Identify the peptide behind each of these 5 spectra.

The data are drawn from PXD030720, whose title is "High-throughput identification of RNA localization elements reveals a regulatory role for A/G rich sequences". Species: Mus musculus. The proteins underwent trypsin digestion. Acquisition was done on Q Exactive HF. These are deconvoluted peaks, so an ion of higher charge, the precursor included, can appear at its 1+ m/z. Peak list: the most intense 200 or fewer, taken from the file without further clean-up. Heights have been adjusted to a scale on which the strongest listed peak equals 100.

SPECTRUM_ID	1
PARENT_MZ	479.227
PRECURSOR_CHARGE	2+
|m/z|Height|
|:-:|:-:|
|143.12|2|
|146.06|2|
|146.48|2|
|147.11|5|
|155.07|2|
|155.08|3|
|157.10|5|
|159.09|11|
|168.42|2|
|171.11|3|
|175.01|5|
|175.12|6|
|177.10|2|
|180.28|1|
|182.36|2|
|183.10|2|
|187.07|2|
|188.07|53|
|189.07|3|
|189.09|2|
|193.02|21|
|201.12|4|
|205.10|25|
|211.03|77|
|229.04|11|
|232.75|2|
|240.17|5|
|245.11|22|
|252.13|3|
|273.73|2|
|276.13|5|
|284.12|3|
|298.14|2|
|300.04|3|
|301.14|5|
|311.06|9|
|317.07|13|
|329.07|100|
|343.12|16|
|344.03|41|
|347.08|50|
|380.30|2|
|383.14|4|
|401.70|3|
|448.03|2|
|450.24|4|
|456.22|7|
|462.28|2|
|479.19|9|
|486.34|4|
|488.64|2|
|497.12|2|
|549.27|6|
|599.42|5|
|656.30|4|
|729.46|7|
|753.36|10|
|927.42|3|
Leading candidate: FGPPGPEAW
ID confidence: high
Modifications: none
Organism: Mus musculus
Observed mass: 956.439 Da
Stretches of unproven order: F1-G2, P4-G5, P6-E7
Annotated peaks: 159.09 imm. W | 177.10 a2 | 205.10 b2 | 276.13 y2 | 456.22 b5 | 656.30 y6 | 753.36 b8

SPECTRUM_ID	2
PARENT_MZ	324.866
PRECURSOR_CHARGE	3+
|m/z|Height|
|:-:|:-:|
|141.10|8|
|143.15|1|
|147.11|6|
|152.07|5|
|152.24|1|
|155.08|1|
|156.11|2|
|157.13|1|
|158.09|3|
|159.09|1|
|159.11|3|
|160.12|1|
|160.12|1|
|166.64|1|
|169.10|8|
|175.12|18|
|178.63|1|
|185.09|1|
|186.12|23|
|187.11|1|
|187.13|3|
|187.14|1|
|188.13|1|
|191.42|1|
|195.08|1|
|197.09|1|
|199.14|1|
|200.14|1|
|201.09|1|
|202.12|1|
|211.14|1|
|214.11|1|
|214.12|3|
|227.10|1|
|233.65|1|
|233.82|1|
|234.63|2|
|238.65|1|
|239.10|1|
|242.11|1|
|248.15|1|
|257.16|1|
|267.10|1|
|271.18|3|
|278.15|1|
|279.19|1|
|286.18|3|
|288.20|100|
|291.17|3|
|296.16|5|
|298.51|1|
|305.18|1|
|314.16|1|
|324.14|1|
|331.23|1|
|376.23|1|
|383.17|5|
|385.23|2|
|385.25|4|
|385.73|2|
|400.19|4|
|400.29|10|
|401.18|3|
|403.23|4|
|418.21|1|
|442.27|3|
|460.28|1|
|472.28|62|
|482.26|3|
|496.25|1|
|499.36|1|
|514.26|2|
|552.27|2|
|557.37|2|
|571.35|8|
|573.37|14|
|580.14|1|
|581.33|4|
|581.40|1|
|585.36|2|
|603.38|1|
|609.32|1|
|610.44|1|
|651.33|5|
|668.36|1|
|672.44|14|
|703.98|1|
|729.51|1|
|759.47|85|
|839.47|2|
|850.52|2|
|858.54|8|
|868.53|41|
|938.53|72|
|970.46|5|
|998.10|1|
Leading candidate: GKIALSDIR
ID confidence: high
Modifications: none
Organism: Mus musculus
Observed mass: 971.576 Da
Stretches of unproven order: G1-K2, I3-S6
Annotated peaks: 141.10 b3-H2O 2+ | 158.09 y1-NH3 | 169.10 b2-NH3 | 175.12 y1 | 186.12 b2 | 187.13 b2 13C | 188.13 b2 13C2 | 202.12 y3 2+ | 233.65 b5-NH3 2+ | 271.18 y2-NH3 | 288.20 y2 | 385.23 y7-H2O 2+ | 385.25 IALS internal | 403.23 y3 | 668.36 b7-NH3

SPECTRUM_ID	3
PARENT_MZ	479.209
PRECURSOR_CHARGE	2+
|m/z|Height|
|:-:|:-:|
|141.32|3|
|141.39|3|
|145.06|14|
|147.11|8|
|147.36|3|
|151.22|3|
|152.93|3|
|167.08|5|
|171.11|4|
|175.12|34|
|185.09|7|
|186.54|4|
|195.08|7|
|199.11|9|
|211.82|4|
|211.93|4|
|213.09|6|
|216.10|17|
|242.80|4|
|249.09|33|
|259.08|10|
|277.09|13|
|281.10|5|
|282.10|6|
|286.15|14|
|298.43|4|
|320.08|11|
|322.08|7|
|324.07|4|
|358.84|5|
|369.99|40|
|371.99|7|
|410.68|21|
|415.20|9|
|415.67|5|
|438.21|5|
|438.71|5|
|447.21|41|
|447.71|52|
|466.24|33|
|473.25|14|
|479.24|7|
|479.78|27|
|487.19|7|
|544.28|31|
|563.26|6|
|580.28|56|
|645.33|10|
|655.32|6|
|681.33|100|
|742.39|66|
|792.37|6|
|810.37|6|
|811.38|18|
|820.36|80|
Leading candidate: M[+15.9949]ETNYQR
ID confidence: very high
Modifications: oxidation on M1
Organism: Mus musculus
Observed mass: 956.403 Da
Stretches of unproven order: Y5-Q6
Annotated peaks: 175.12 y1 | 213.09 b2-CH4SO | 249.09 a2 | 259.08 b2-H2O | 277.09 b2 | 286.15 y2-NH3 | 447.21 parent-CH4SO 2+ | 466.24 y3 | 563.26 y4-NH3 | 580.28 y4 | 681.33 y5 | 792.37 y6-H2O | 810.37 y6

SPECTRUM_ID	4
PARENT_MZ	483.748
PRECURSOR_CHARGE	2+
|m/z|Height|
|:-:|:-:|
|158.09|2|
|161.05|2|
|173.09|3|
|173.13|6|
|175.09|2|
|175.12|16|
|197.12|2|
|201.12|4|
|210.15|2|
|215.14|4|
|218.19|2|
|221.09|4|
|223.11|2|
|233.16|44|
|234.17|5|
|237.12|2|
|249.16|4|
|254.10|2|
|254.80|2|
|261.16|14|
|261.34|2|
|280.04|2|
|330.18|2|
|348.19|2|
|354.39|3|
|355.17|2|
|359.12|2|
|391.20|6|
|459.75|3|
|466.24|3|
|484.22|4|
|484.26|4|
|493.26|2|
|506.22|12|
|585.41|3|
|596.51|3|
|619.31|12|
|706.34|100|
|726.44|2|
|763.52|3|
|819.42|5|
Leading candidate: FLSLESDR
ID confidence: very high
Modifications: none
Organism: Mus musculus
Observed mass: 965.481 Da
Stretches of unproven order: E5-D7
Annotated peaks: 158.09 y1-NH3 | 173.13 LS-CO internal | 175.12 y1 | 201.12 LS internal | 233.16 a2 | 234.17 a2 13C | 261.16 b2 | 330.18 b3-H2O | 348.19 b3 | 506.22 y4 | 619.31 y5 | 706.34 y6 | 819.42 y7

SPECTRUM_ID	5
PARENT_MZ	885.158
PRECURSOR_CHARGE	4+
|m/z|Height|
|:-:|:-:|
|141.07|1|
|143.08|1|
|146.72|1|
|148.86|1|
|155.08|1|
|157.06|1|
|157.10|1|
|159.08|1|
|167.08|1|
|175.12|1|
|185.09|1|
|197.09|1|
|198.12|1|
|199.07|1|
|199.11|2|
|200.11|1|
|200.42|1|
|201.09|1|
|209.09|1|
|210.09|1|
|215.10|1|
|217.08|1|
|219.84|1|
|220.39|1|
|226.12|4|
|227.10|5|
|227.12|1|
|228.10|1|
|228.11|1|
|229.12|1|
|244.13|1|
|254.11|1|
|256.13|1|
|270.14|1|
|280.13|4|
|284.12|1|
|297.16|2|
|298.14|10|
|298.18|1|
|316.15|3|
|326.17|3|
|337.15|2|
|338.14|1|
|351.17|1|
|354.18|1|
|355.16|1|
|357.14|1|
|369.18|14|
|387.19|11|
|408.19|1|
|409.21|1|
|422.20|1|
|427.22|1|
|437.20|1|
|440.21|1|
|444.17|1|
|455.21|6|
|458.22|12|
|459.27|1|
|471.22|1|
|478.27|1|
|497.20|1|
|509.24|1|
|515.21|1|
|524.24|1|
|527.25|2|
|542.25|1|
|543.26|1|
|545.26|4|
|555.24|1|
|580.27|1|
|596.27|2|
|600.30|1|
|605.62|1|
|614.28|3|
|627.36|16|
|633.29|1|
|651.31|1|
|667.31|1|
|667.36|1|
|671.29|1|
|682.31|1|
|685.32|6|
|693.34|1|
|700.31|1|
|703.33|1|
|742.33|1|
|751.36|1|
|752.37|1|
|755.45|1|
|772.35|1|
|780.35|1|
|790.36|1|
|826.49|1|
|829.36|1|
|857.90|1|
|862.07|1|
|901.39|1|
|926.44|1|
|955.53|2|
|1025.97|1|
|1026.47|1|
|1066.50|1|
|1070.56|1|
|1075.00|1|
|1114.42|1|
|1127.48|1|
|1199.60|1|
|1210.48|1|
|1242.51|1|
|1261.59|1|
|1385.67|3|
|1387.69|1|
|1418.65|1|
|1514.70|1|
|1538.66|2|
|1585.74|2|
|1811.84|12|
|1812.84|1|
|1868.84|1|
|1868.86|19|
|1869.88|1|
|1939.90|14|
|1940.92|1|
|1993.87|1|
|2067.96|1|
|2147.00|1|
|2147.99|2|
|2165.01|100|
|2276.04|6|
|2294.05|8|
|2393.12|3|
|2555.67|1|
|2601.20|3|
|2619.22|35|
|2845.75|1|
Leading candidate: [+42.0106]-ATTAASSASEPEVEPQAGPEAEGEEDEAKPAGVQR
ID confidence: very high
Modifications: acetylation on the N-terminus
Organism: Mus musculus
Observed mass: 3536.603 Da
Stretches of unproven order: A1-T2, S7-A8, G23-E24, P30-A31, G32-Q34
Annotated peaks: 141.07 AS-H2O internal | 143.08 AA internal | 155.08 GP internal | 157.10 GV internal | 159.08 AS internal | 175.12 y1 | 197.09 b2-H2O | 198.12 PQ-CO internal | 199.07 SE-H2O internal | 199.11 EP-CO internal | 200.11 EP-CO internal 13C | 201.09 EA internal | 209.09 EP-H2O internal | 215.10 b2 | 217.08 SE internal | 226.12 PQ internal | 227.10 EP internal | 227.12 PQ internal 13C | 228.11 EP internal 13C | 229.12 EV internal | 244.13 TAA internal | 284.12 GPE internal | 297.16 PQA internal | 298.14 b3-H2O | 316.15 b3 | 326.17 PEV internal | 337.15 EPQ-H2O internal | 354.18 PQAG internal | 355.16 EPQ internal | 369.18 b4-H2O | 387.19 b4 | 440.21 b5-H2O | 455.21 EPEV internal | 458.22 b5 | 459.27 y4 | 478.27 y9 2+ | 527.25 b6-H2O | 545.26 b6 | 580.27 PQAGPE internal | 600.30 y11 2+ | 614.28 b7-H2O | 627.36 y6 | 685.32 b8-H2O | 693.34 y13 2+ | 703.33 b8 | 755.45 y7 | 772.35 b9-H2O | 790.36 b9 | 826.49 y8 | 857.90 y16 2+ | 901.39 b10-H2O | 955.53 y9 | 1025.97 y20-NH3 2+ | 1026.47 y20-NH3 2+ 13C | 1070.56 y10 | 1127.48 b12-H2O | 1199.60 y11 | 1261.59 y24 2+ | 1385.67 y13 | 1514.70 y14 | 1585.74 y15 | 1811.84 y17 | 1812.84 y17 13C | 1868.86 y18 | 1939.90 y19 | 2067.96 y20 | 2147.00 y21-H2O | 2147.99 y21-NH3 | 2165.01 y21 | 2276.04 y22-H2O | 2294.05 y22 | 2393.12 y23 | 2601.20 y25-H2O | 2619.22 y25